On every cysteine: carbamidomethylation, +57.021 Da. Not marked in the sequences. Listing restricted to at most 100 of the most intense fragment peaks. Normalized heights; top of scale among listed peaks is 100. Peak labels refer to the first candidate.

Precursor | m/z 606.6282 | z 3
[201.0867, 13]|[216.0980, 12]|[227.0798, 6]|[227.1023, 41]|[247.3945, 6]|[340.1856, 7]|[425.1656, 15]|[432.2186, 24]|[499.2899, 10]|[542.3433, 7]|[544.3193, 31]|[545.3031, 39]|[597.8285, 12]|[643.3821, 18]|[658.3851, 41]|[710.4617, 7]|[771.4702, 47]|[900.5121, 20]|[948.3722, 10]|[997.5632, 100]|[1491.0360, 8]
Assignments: y5 = 544.3193 | y6 = 643.3821 | b2 = 201.0867 | b9 = 948.3722
Possible identities:
1. AEIEGEM(ox)GDVQVGLQAR	0.90
Modifications: oxidation on M7; Calculated monoisotopic mass: 1816.8625 Da; Precursor error: +0.1 ppm; Intensity explained: 15%; Measured neutral mass: 1816.863 Da

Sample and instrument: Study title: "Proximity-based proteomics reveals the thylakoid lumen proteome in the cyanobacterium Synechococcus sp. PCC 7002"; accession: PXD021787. Species in the dataset: Synechococcus sp. and Picosynechococcus sp. PCC 7002. Experimental condition: strain: PCC 7002; material: cells; medium: A+ medium, 37 °C, continuous light; treatment: biotin-phenol 2.5 mM 30 min then H2O2 10 mM 1 min (APEX2 labelling); extract: streptavidin enrichment of biotinylated proteins, on-bead trypsin digest. The protein sample was treated with trypsin for digestion. Mass spectrometer used: Q Exactive HF-X. Where isotope peaks gave a fragment's charge, it was converted to its singly charged m/z.